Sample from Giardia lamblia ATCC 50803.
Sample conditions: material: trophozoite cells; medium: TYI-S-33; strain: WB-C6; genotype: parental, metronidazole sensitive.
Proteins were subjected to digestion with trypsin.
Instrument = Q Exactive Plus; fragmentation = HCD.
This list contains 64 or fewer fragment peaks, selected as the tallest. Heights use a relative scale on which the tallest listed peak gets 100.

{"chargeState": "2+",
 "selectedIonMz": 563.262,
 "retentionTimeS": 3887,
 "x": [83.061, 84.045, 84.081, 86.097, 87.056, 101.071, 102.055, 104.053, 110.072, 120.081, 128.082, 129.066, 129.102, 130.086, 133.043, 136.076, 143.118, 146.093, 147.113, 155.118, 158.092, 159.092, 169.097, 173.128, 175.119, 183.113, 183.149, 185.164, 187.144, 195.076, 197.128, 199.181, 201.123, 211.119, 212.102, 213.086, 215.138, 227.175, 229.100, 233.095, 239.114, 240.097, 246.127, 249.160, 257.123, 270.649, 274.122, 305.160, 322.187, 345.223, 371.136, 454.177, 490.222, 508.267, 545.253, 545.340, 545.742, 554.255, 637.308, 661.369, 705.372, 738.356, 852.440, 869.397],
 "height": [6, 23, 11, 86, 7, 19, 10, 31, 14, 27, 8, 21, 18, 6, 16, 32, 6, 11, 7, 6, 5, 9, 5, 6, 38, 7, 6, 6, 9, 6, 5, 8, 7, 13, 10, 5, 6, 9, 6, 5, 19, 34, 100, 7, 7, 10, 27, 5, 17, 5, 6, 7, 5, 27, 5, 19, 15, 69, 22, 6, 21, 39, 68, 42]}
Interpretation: QQMTEWFR (0.99)
Formula: C50H72N14O14S; Calculated mass: 1124.5073 Da; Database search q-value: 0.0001; Protein: Uncharacterized protein (GL50803_0017249, A8BAF5); Location: 1652-1659; Taxon: Giardia intestinalis; Observed mass: 1124.509 Da; Residues the ladder does not order: none
Matched peaks: precursor-H2O^2+ = 554.255 | y6 = 869.397 | y5 = 738.356 | y1 = 175.119 | b2-NH3 = 240.097 | imm. M = 104.053 | y3 = 508.267 | imm. F = 120.081 | imm. E-H2O = 84.045 | y4 = 637.308 | a1 = 101.071 | b2-H2O = 239.114 | y2 = 322.187 | imm. E = 102.055 | imm. W = 159.092 | b2 = 257.123 | b3-NH3 = 371.136 | y2-NH3 = 305.160 | y7-H2O^2+ = 490.222 | y1-NH3 = 158.092